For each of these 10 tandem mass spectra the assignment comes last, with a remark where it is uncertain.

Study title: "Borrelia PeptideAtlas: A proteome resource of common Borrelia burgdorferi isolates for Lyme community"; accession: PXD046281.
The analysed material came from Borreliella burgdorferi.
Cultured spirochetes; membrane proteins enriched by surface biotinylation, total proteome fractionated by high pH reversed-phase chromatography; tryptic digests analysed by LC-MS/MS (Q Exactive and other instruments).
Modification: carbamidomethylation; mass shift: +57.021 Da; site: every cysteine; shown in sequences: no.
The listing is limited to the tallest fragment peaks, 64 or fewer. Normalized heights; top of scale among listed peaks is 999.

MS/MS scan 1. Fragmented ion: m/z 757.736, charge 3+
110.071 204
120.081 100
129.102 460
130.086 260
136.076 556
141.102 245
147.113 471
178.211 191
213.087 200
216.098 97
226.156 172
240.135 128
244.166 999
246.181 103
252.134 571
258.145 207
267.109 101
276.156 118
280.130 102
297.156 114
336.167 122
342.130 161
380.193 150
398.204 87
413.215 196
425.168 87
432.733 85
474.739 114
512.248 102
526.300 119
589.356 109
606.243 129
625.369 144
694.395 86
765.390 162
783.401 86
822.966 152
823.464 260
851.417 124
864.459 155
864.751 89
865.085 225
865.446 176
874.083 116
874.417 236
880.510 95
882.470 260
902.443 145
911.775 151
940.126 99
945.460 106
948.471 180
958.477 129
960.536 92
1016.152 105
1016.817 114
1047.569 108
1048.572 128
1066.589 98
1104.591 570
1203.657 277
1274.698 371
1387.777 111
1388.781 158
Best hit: unassigned

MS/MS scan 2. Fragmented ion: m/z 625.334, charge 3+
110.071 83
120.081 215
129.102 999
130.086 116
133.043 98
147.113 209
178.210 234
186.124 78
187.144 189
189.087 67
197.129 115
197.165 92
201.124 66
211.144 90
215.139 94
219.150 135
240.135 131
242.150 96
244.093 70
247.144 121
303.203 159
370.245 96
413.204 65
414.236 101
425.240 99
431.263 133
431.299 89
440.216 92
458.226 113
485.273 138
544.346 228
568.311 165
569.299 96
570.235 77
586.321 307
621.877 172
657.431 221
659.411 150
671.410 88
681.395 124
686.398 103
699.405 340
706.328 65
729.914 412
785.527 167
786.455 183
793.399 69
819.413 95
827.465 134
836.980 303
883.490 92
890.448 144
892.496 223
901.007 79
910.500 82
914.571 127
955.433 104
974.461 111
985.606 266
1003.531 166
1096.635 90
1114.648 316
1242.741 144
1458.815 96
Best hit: no confident match

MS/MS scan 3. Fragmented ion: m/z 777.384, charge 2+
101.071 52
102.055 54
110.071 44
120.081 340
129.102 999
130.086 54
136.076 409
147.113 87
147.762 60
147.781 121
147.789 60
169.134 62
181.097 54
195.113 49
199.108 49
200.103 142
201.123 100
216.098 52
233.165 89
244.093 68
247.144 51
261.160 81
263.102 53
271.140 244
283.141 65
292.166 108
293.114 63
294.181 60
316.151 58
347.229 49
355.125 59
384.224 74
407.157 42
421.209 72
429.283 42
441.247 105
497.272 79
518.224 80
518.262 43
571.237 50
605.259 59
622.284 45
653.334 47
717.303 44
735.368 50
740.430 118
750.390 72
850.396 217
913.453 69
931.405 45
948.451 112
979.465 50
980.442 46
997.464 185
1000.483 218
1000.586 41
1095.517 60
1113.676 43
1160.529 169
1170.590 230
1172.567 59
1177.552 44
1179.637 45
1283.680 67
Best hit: no reliable match

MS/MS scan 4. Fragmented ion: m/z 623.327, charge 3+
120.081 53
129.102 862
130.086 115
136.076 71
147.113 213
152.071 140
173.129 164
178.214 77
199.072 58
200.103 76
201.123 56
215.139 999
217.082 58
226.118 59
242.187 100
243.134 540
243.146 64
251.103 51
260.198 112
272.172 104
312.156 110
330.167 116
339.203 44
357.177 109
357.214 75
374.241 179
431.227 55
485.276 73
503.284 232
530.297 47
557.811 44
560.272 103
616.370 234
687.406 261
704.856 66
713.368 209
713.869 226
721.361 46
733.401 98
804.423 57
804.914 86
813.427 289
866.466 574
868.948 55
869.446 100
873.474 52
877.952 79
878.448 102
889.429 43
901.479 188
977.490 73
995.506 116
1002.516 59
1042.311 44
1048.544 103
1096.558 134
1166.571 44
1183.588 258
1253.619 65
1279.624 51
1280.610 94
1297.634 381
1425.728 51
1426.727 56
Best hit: no confident match

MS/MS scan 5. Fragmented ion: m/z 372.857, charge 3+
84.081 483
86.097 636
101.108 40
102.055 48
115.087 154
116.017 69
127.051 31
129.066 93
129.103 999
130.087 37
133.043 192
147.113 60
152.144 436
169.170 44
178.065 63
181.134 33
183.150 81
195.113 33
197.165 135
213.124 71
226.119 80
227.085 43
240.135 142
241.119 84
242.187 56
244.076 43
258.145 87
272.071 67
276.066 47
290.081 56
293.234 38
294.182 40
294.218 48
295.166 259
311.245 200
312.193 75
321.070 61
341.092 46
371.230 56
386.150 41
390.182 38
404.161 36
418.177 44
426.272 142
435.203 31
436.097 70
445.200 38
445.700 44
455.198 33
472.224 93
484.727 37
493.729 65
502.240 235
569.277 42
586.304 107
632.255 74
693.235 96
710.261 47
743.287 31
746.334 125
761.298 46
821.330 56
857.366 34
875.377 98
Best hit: no reliable match

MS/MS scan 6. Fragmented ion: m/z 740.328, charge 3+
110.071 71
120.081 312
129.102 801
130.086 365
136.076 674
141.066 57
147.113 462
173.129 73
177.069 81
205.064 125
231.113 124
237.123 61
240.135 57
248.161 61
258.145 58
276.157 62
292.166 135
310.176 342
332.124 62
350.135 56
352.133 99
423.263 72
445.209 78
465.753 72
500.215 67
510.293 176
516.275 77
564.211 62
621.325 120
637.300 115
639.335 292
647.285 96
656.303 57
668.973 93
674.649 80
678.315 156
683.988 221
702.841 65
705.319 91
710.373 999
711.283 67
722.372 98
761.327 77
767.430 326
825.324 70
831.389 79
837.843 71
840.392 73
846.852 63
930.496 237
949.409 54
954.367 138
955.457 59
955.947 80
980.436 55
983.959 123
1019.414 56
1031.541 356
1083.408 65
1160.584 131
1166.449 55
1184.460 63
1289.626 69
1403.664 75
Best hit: no confident match

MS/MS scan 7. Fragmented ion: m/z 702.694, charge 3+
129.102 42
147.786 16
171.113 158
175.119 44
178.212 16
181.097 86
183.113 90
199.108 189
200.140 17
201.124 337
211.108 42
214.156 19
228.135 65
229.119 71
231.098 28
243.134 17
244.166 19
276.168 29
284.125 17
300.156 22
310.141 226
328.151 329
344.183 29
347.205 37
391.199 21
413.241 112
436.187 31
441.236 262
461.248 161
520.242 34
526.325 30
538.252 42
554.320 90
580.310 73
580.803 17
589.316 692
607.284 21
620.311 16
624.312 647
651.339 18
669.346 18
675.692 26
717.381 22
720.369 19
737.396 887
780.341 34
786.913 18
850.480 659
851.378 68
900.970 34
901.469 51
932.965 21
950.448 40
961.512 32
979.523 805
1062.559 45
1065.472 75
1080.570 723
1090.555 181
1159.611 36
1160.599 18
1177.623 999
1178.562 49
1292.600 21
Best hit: not identified

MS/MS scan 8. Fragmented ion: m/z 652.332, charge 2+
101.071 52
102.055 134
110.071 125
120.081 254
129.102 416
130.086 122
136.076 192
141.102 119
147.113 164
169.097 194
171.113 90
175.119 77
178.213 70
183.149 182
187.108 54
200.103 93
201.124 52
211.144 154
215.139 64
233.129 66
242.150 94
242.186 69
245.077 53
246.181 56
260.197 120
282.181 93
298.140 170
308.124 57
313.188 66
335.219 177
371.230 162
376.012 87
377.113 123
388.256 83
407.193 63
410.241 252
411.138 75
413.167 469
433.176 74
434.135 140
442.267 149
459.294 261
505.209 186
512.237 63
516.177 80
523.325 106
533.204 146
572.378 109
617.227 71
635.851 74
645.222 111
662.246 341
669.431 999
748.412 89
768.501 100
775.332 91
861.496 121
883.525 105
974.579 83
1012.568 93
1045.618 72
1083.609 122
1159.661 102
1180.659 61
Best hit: unassigned

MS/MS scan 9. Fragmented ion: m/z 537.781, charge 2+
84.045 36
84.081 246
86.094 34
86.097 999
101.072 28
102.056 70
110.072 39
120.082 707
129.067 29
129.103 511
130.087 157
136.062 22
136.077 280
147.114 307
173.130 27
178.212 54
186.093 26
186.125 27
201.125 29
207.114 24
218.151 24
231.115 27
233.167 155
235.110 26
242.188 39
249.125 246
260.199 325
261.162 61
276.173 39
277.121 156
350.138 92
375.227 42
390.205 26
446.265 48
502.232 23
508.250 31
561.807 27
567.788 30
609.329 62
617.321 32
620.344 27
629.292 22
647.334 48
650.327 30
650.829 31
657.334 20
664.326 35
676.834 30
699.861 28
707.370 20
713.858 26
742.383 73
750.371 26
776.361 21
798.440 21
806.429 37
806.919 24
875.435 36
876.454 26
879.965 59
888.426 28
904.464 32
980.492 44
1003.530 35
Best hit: not identified

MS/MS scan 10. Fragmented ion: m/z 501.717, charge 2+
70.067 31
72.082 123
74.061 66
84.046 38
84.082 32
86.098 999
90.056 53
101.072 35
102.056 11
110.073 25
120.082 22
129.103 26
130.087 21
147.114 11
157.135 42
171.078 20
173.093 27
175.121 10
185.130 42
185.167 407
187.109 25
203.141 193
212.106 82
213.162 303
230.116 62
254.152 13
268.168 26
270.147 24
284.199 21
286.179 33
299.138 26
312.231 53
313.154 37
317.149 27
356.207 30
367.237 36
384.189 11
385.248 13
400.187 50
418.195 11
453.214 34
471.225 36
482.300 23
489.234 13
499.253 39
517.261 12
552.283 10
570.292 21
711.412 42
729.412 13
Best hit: no peptide assigned